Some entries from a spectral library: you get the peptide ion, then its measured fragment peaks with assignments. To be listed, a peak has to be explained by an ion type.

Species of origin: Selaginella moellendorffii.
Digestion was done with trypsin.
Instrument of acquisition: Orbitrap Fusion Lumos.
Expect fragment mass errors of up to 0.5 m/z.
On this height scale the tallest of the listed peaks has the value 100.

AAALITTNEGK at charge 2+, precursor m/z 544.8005
214.1	7	b3
299.3	12	a4
327.3	27	b4
412.4	11	a5
440.4	41	b5
441.4	9	b5 iso1
447.3	12	y4
474.0	15	y9++
509.7	10	y10++
513.5	5	a6
523.4	13	b6-H2O
524.3	5	b6-H2O iso1
535.7	69	p-H2O++
624.5	6	b7-H2O
649.5	100	y6
650.5	27	y6 iso1
762.6	75	y7
763.6	31	y7 iso1
875.7	15	y8
885.7	7	b9
946.7	11	y9
947.7	5	y9 iso1
Posterior probability: 0.99